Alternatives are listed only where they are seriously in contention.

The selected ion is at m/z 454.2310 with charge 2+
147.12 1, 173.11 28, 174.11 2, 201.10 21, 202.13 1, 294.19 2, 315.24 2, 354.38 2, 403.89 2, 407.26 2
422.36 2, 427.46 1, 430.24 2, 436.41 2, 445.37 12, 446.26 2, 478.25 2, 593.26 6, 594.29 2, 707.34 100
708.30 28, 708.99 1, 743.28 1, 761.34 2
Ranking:
1. TVNDAIM(+15.99)K - 0.99
PTMs: oxidation on M7; Chemical formula: C37H66N10O14S; Error: -0.7 ppm; Explained intensity: 91%; Cleavages seen: 6 of 7; Precursor neutral mass: 906.447 Da; Order taken from the database: T1-V2
Fragment annotation:
147.12 1 "y1", 173.11 28 "a2", 174.11 2 "?", 201.10 21 "b2", 202.13 1 "?", 294.19 2 "y2", 315.24 2 "?", 354.38 2 "?", 403.89 2 "?", 407.26 2 "y3"
422.36 2 "?", 427.46 1 "?", 430.24 2 "b4", 436.41 2 "?", 445.37 12 "precursor-H2O^2", 446.26 2 "?", 478.25 2 "?", 593.26 6 "y5", 594.29 2 "y5 13C", 707.34 100 "y6"
708.30 28 "y6 13C", 708.99 1 "?", 743.28 1 "?", 761.34 2 "b7"

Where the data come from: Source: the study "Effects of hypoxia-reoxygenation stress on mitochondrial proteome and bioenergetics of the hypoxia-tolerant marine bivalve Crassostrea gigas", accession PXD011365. Source organism: Magallana gigas. Experimental condition: material: gill mitochondria; extract: phosphoprotein-enriched mitochondrial proteins. The peptides result from digestion with trypsin. Fragment m/z values are accurate only to about 0.5.